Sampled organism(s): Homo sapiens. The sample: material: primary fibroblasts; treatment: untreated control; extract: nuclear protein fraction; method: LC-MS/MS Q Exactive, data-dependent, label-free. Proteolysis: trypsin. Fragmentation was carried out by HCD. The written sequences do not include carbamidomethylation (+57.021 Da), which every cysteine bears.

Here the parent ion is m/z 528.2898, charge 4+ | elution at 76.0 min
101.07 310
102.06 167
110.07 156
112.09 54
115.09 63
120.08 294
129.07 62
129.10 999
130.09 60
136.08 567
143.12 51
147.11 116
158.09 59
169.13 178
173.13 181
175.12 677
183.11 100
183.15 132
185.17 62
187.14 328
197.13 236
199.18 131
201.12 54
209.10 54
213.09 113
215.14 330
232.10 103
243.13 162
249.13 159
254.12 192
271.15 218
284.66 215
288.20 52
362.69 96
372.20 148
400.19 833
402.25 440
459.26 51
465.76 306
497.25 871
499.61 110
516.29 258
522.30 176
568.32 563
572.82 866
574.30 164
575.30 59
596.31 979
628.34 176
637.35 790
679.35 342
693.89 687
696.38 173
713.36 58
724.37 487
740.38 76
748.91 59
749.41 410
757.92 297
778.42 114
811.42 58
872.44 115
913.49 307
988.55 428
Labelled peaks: [(175.12, "y1"), (288.20, "y2"), (402.25, "y3"), (465.76, "y8^2"), (522.30, "y9^2"), (572.82, "y10^2"), (637.35, "y11^2"), (693.89, "y12^2"), (757.92, "y13^2"), (271.15, "b2"), (400.19, "b3"), (497.25, "b4"), (249.13, "b4^2"), (596.31, "b5"), (724.37, "b6"), (362.69, "b6^2"), (158.09, "y1-17"), (713.36, "y6-17"), (913.49, "y8-17"), (628.34, "y11-18^2"), (748.91, "y13-18^2"), (749.41, "y13-17^2"), (254.12, "b2-17"), (372.20, "a3"), (568.32, "a5"), (696.38, "a6"), (169.13, "int PV-28"), (173.13, "int LS-28"), (183.11, "int LS-18"), (187.14, "int TL-28"), (197.13, "int PV"), (201.12, "int LS"), (215.14, "int TL"), (243.13, "int LE"), (101.07, "imm(Q)"), (102.06, "imm(E)"), (112.09, "imm(R-17)")]
Peptide: NREPVQLETLSIRGN[Deamidated]NIR, probability 0.95
Chemical formula: C88H152N30O30
Precursor mass error: +0.5 ppm
Bond coverage: 12 of 17
Protein: Small nuclear ribonucleoprotein Sm D1 (SNRPD1, P62314)
Stretches of unproven order: N1-R2, S11-N15